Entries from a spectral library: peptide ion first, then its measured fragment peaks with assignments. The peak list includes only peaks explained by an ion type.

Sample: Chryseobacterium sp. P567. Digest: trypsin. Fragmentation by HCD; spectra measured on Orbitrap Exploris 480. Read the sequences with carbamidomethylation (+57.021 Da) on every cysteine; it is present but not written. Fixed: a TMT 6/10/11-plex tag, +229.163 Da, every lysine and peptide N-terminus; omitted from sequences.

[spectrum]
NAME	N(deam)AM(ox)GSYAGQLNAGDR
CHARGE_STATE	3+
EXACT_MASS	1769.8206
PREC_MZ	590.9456
peak_mz & I(rel) & Ion \\
136.075 & 9999 & immonium Y \\
158.092 & 517 & y1-NH3 \\
175.118 & 1936 & y1 \\
186.087 & 556 & int(GQ) \\
230.170 & 2099 & intact tag \\
345.197 & 1051 & b1 \\
347.167 & 712 & y3 \\
416.234 & 1535 & b2 \\
418.204 & 855 & y4 \\
515.221 & 621 & y5-NH3 \\
532.246 & 2356 & y5 \\
563.271 & 1015 & b3 \\
620.289 & 1135 & b4 \\
643.324 & 683 & b5-CH4SO \\
645.329 & 1948 & y6 \\
689.313 & 1665 & b5-H2O \\
707.322 & 2336 & b5 \\
773.391 & 1307 & y7 \\
813.383 & 511 & y8-NH3 \\
830.409 & 3388 & y8 \\
870.388 & 897 & b6 \\
901.447 & 1422 & y9 \\
Match probability: 99%

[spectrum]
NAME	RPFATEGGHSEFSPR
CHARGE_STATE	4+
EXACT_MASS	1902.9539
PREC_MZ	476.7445
peak_mz & I(rel) & Ion \\
110.071 & 9999 & immonium H \\
230.170 & 2159 & intact tag \\
255.145 & 1199 & y2-NH3 \\
359.204 & 907 & y3 \\
466.264 & 886 & b6++ \\
472.243 & 1109 & precursor-H2O++++ \\
472.493 & 1083 & precursor-NH3++++ \\
494.774 & 1838 & b7++ \\
506.271 & 2370 & y4 \\
523.285 & 7238 & b8++ \\
635.317 & 1404 & y5 \\
684.397 & 1861 & b4-NH3 \\
722.346 & 2956 & y6 \\
Match probability: 99%

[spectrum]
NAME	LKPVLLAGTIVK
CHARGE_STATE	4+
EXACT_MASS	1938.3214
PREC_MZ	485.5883
peak_mz & I(rel) & Ion \\
230.170 & 1272 & intact tag \\
350.760 & 1001 & b2++ \\
376.276 & 7045 & y1 \\
448.821 & 4174 & b4++ \\
475.344 & 9999 & y2 \\
505.362 & 9984 & b5++ \\
561.904 & 7792 & b6++ \\
588.428 & 1433 & y3 \\
597.423 & 4411 & b7++ \\
625.934 & 5244 & b8++ \\
667.452 & 3115 & b9-H2O++ \\
676.458 & 1522 & b9++ \\
Match probability: 99%

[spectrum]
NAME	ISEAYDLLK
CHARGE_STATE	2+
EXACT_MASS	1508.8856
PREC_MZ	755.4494
peak_mz & I(rel) & Ion \\
136.076 & 1670 & immonium Y \\
230.170 & 9999 & intact tag \\
315.259 & 2661 & a1 \\
343.254 & 3604 & b1 \\
376.275 & 5523 & y1 \\
430.285 & 1211 & b2 \\
489.359 & 1800 & y2 \\
559.328 & 2263 & b3 \\
602.443 & 4299 & y3 \\
630.365 & 2185 & b4 \\
717.470 & 1515 & y4 \\
746.446 & 1139 & precursor-H2O++ \\
793.427 & 1322 & b5 \\
880.532 & 1370 & y5 \\
908.453 & 6654 & b6 \\
951.568 & 1645 & y6 \\
1021.539 & 2529 & b7 \\
1080.612 & 690 & y7 \\
1134.623 & 1873 & b8 \\
1167.643 & 3773 & y8 \\
Match probability: 99%

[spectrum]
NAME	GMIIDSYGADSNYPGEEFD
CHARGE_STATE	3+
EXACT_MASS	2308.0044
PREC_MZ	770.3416
peak_mz & I(rel) & Ion \\
120.081 & 9999 & immonium F \\
134.045 & 913 & y1 \\
136.076 & 7848 & immonium Y \\
155.081 & 1582 & int(PG) \\
187.071 & 657 & int(AD) \\
229.118 & 507 & int(ID) \\
230.170 & 1999 & intact tag \\
259.092 & 531 & int(EE) \\
261.123 & 1020 & int(YP) \\
281.113 & 1788 & y2 \\
284.124 & 2509 & int(PGE) \\
316.113 & 646 & int(GEE) \\
413.166 & 2595 & int(PGEE) \\
418.232 & 1356 & b2 \\
503.322 & 573 & a3 \\
531.316 & 3870 & b3 \\
644.400 & 2261 & b4 \\
693.272 & 1557 & y6 \\
759.427 & 4309 & b5 \\
828.447 & 2107 & b6-H2O \\
846.459 & 3236 & b6 \\
981.528 & 482 & a7 \\
1009.521 & 900 & b7 \\
1066.541 & 1040 & b8 \\
1137.581 & 605 & b9 \\
1252.607 & 553 & b10 \\
Match probability: 99%